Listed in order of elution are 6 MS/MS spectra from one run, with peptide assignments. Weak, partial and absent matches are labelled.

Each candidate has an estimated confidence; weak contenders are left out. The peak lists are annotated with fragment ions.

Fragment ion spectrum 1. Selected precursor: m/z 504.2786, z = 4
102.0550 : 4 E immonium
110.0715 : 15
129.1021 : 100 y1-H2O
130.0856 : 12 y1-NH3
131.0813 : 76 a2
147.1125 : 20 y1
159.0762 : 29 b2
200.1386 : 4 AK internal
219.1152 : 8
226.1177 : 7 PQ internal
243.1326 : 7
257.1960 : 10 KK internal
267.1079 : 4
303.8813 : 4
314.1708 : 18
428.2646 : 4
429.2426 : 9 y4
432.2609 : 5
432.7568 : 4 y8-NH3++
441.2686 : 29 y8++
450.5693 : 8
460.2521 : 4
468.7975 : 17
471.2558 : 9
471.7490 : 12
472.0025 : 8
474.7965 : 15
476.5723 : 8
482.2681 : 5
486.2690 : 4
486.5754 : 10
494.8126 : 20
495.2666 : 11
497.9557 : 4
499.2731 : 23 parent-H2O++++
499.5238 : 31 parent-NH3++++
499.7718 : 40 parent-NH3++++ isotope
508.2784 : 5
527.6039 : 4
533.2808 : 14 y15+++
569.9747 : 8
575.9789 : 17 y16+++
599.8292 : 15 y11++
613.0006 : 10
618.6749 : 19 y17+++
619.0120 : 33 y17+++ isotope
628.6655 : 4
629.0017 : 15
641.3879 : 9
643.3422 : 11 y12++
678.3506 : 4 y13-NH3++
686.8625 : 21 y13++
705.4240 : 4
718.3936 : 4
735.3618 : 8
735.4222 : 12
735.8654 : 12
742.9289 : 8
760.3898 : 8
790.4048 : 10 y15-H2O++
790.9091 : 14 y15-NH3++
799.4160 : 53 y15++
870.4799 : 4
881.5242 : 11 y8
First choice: SAKKPQSSSTEPARKPGQK as its M+2 isotope, probability 99%
Theoretical neutral mass: 2011.0811 Da

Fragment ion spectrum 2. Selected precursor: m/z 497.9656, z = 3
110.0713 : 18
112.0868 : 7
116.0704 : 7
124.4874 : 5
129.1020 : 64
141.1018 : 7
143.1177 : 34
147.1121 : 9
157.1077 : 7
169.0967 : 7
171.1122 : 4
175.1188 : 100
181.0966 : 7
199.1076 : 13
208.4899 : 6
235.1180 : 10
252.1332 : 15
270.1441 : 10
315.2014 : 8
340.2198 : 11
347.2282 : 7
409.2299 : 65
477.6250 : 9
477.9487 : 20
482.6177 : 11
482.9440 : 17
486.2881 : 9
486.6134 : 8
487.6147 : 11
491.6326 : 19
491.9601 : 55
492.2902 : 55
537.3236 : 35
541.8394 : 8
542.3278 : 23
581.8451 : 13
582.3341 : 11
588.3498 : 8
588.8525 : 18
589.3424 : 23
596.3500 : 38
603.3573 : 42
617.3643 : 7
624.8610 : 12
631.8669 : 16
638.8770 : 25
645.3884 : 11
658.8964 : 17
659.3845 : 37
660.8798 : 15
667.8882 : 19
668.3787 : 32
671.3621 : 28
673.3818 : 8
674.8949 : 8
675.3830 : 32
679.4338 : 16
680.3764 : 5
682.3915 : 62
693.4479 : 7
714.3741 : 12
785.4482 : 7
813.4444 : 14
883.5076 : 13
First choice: no confident match

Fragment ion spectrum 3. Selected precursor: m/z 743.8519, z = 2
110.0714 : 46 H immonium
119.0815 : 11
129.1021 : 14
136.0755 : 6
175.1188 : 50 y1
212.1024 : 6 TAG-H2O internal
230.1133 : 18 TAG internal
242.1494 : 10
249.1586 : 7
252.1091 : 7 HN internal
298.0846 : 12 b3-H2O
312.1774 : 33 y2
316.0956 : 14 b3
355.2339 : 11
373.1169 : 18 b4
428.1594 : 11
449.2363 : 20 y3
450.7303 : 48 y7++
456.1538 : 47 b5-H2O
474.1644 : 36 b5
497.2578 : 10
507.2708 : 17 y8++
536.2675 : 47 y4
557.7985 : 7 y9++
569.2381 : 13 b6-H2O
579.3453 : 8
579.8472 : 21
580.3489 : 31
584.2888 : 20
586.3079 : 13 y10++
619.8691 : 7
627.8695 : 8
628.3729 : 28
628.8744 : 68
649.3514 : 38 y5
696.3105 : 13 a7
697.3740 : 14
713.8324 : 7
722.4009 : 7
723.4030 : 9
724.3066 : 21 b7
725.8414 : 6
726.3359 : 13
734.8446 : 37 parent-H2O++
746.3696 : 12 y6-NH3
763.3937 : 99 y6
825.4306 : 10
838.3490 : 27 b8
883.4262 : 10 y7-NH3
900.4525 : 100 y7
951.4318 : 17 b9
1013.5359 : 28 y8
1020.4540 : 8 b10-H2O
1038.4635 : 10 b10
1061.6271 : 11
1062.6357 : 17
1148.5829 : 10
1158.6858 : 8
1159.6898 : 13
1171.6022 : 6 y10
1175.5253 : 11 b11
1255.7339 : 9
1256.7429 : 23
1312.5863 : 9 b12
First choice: C[Pyro-carbamidomethyl]TAGTLHNLSHHR, probability 70% or none of these, probability 30%

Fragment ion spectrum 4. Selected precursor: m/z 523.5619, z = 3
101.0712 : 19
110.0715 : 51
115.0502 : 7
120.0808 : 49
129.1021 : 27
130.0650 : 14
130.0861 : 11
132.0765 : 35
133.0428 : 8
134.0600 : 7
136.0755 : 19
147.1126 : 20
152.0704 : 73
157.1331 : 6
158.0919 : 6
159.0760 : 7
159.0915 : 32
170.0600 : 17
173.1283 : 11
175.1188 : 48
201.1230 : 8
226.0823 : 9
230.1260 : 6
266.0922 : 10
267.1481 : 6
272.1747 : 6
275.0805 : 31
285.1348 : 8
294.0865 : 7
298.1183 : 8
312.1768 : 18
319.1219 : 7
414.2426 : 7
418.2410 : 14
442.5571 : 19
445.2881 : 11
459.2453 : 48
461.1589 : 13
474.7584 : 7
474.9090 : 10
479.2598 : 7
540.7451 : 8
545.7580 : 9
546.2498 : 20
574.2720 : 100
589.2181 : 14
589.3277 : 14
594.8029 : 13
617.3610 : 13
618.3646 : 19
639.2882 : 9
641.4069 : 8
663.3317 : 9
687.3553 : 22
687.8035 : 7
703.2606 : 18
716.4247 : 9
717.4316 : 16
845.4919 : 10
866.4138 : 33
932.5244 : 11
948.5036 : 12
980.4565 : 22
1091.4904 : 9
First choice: unidentified

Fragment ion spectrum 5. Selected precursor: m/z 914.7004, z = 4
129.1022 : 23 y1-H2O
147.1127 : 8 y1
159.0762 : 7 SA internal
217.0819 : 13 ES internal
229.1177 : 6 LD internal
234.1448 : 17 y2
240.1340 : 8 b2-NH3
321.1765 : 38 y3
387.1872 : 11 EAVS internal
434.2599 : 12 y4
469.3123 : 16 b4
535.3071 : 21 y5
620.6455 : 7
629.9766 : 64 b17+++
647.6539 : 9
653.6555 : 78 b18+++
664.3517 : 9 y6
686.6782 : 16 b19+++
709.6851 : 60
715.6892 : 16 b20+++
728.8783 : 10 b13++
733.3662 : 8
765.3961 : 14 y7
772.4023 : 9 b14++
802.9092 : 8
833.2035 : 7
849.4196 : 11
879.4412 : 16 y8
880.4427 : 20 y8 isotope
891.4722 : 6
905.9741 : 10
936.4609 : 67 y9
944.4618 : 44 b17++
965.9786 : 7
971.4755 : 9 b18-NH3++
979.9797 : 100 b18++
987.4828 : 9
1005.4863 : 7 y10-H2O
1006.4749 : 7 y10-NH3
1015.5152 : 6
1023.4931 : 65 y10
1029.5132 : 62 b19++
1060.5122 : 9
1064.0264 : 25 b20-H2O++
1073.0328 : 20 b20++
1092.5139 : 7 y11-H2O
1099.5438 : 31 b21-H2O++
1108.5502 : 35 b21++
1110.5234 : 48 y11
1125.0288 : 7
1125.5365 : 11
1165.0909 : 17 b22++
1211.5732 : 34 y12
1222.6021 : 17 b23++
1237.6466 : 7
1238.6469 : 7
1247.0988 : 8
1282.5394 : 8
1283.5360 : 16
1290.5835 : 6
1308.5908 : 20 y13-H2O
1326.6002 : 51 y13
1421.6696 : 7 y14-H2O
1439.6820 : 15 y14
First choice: KQVLPHSAEESHLSSQEAVSALDTSSGNTETLSSK as its M+1 isotope, probability 99%
Theoretical neutral mass: 3653.7657 Da

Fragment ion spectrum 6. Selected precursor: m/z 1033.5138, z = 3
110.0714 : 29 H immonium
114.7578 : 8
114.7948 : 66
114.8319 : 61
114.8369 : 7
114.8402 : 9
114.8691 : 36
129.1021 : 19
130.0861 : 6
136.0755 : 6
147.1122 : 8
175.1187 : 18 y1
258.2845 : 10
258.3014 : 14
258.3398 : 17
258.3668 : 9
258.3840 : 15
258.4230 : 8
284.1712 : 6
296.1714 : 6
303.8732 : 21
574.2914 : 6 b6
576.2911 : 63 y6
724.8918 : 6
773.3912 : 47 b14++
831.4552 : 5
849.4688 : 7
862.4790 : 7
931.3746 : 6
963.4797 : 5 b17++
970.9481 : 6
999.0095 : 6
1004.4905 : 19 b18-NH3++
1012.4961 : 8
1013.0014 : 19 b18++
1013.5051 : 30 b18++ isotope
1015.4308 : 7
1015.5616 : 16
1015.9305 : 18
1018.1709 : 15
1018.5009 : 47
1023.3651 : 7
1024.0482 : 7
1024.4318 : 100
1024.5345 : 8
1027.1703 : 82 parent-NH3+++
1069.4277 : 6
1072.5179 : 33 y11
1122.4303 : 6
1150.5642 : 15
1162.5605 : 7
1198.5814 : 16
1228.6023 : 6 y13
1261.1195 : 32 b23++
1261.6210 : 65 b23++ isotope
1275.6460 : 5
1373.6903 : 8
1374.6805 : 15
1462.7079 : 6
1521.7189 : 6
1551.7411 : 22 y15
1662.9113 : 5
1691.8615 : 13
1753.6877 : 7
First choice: TSAGTRQPQFISRDWHGVPGQVDAAMAGR as its M+2 isotope, probability 90%
Theoretical neutral mass: 3095.5108 Da

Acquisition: Origin (species): Homo sapiens. The protein sample was treated with trypsin for digestion. These are HCD spectra acquired on Q Exactive.